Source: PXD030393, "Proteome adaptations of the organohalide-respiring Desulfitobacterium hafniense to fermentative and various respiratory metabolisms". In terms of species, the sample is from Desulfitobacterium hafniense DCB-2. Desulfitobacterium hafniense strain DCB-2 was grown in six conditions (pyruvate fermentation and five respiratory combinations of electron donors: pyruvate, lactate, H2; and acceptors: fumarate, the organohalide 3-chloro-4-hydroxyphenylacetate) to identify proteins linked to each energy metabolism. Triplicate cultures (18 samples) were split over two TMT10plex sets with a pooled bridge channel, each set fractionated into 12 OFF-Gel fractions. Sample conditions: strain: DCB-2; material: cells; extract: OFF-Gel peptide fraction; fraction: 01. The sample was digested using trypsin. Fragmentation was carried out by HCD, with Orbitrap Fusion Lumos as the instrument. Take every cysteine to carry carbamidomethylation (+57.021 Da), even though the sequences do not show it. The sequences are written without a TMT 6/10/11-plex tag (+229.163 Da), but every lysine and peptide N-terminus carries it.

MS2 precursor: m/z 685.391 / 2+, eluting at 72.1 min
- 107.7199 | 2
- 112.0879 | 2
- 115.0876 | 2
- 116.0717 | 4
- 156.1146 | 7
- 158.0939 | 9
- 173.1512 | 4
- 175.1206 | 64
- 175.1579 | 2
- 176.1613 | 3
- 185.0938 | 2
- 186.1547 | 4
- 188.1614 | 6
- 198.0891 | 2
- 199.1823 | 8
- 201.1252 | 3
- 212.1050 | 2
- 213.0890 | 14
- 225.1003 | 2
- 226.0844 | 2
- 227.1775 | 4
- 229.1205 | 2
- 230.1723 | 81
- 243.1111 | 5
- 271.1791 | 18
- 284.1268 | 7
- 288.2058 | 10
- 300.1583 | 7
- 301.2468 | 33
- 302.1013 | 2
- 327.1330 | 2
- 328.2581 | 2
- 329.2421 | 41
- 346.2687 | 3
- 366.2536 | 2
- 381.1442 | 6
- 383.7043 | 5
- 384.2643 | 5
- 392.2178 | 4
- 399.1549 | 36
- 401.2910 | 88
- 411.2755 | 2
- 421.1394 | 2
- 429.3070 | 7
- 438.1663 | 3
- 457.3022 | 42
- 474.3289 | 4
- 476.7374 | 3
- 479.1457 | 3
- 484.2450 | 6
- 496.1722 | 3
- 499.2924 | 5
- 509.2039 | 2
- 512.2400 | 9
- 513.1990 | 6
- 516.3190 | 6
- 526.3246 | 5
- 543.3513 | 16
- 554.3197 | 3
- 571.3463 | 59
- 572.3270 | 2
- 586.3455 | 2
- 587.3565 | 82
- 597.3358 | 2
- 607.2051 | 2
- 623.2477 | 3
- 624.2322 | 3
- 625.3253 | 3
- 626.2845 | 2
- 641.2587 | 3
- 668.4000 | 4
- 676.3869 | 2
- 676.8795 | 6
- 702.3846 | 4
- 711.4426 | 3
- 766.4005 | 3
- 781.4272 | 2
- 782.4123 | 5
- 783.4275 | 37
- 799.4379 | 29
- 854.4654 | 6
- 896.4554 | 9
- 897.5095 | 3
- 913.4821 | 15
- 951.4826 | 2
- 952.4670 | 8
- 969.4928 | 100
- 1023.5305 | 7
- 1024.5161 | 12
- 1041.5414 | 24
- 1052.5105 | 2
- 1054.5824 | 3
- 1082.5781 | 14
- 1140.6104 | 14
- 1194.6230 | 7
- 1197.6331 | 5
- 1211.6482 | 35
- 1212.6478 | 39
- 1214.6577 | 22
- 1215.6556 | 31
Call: VQNPDADIIR - 0.99
Chemical formula: C56[13C]4H101N16[15N]O19
Theoretical neutral mass: 1368.7564 Da
Matched intensity: 78%
Protein: LL-diaminopimelate aminotransferase (dapL, Q18T09)
Residues: 29-38
Residues the ladder does not order: none
Matched peaks: immonium R-NH3 112.0879; y1-NH3 158.0939; y1 175.1206; int. PD-CO 185.0938; int. II-CO 199.1823; int. DI-CO 201.1252; int. NP 212.1050; int. PD 213.0890; int. II 227.1775; int. DI 229.1205; whole tag 230.1723; int. QN 243.1111; y2-NH3 271.1791; int. PDA 284.1268; y2 288.2058; int. ADI 300.1583; a1 301.2468; int. DAD 302.1013; int. NPD 327.1330; b1 329.2421; y3-NH3 384.2643; int. PDAD 399.1549; y3 401.2910; a2 429.3070; b2 457.3022; y4-NH3 499.2924; int. PDADI 512.2400; y4 516.3190; a3 543.3513; b3-NH3 554.3197; b3 571.3463; y5 587.3565; int. PDADII 625.3253; b4 668.4000; precursor-H2O++ 676.3869; precursor-NH3++ 676.8795; y6 702.3846; b5-NH3 766.4005; y7-H2O 781.4272; y7-NH3 782.4123; b5 783.4275; y7 799.4379; b6 854.4654; y8-NH3 896.4554; y8 913.4821; b7-H2O 951.4826; b7-NH3 952.4670; b7 969.4928; y9-H2O 1023.5305; y9-NH3 1024.5161; y9 1041.5414; a8 1054.5824; b8 1082.5781